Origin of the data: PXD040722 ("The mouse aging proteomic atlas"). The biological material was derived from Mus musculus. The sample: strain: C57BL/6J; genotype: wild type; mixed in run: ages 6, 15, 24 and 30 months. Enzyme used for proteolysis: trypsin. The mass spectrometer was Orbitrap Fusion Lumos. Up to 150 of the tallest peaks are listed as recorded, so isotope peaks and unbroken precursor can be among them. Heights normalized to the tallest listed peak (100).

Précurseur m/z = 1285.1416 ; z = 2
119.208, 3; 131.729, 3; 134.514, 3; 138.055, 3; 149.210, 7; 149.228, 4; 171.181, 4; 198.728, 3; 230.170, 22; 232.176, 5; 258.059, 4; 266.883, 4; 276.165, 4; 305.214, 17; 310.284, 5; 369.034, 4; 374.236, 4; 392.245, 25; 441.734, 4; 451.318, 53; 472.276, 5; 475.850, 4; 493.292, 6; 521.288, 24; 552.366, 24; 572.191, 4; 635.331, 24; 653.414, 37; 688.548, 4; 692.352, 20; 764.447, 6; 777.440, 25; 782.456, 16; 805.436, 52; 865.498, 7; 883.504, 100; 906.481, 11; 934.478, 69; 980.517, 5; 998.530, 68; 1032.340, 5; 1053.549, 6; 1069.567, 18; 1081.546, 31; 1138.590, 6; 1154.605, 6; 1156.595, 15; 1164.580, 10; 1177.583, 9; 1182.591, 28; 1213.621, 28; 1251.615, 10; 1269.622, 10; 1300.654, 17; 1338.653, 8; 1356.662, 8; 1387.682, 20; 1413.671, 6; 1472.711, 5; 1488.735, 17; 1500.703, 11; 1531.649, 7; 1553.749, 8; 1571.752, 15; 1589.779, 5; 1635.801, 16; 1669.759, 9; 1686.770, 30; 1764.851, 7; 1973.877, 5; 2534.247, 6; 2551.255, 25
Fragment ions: y(1) +K[TMTpro] = 451.318, y(2) +T = 552.366, y(3) +T = 653.414, y(4) +E = 782.456, y(5) +T = 883.504, y(6) +N[Deamidated] = 998.530, y(7) +A = 1069.567, y(8) +S = 1156.595, y(9) +G = 1213.621, y(10) +S = 1300.654, y(11) +S = 1387.682, y(12) +T = 1488.735, y(13) +F = 1635.801, y(14) +E = 1764.851, b(1) +[TMTpro]-S = 392.245, b(2) +E = 521.288, b(3) +N = 635.331, b(4) +G = 692.352, b(5) +L = 805.436, b(6) +E = 934.478, b(7) +F = 1081.546, b(8) +T = 1182.591, b(9) +S = 1269.622, b(10) +S = 1356.662, b(11) +G = 1413.671, b(12) +S = 1500.703, b(13) +A = 1571.752, b(14) +N[Deamidated] = 1686.770, y(4)-H2O = 764.447, y(5)-H2O = 865.498, y(6)-H2O = 980.517, y(8)-H2O = 1138.590, b(8)-H2O = 1164.580, b(9)-H2O = 1251.615, b(10)-H2O = 1338.653, b(13)-H2O = 1553.749, b(14)-NH3 = 1669.759, a(2) = 493.292, a(5) = 777.440, a(6) = 906.481, a(7) = 1053.549, a(8) = 1154.605, a(12) = 1472.711, cleaved tag = 305.214
Proposed sequence: [TMTpro]-SENGLEFTSSGSAN[Deamidated]TETTK[TMTpro]
How sure: near certain, 99%
Mods: a TMTpro tag on the N-terminus, deamidation on N14 and a TMTpro tag on K19 | Error: -0.1 ppm | Share of listed intensity explained: 85% | Bonds covered: 18 of 18 | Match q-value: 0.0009 | Protein: Non-selective voltage-gated ion channel VDAC1 (Vdac1, Q60932) | Protein positions: 48-66 | Neutral mass: 2568.269 Da | Stretches of unproven order: none